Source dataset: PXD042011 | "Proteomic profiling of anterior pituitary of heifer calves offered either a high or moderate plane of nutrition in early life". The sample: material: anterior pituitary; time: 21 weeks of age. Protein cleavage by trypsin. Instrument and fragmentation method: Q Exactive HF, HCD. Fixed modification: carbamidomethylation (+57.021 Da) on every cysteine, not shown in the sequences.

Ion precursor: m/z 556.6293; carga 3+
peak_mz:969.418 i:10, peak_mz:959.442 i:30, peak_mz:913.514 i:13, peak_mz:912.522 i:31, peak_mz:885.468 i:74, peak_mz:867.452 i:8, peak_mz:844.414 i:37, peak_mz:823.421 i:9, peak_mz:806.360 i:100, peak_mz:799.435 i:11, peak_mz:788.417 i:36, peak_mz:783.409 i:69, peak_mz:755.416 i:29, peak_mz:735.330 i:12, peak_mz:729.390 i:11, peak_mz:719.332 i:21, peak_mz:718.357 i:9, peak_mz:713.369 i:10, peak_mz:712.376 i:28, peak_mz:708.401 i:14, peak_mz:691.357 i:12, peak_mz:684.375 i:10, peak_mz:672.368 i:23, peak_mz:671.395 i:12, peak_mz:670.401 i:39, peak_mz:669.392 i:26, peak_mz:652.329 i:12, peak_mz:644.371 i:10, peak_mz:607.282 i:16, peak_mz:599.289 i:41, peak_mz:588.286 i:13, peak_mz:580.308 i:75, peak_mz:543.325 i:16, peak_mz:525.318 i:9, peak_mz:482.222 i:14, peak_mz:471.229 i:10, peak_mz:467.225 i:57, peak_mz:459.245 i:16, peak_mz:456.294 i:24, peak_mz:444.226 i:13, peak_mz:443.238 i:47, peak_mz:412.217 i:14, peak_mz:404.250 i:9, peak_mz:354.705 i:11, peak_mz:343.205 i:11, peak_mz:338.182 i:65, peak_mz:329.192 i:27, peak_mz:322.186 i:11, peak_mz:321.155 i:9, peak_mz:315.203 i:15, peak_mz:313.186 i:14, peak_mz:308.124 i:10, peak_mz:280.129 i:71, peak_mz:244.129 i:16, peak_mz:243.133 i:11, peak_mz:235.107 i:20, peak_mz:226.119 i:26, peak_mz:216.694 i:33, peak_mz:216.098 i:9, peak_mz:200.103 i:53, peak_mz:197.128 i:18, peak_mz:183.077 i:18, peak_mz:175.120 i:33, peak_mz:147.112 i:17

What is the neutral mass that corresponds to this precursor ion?
By the relation M = (m/z − 1.00728) × 3, M is 1666.866 Da.

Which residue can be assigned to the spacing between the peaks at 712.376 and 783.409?
The step is 71.033; alanine (A) has residue mass 71.037 and matches it.

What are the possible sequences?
{"ERGQQLAPPTADAVSK": 0.99}

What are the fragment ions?
  885.468 y9
  783.409 b7
  443.238 y9^2
  599.289 b5
  788.417 y8
  755.416 a7
  712.376 b6
  147.112 y1
  315.203 y3-H2O
  313.186 QLA internal
  482.222 PPTAD internal
  691.357 y7
  471.229 b4
  684.375 a6
  404.250 y4
  867.452 y9-H2O

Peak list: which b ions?
b4, b5, b6 and b7.

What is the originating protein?
NADH:ubiquinone oxidoreductase subunit V3 (NDUFV3, A0A3Q1N7L1), residues 100 to 115.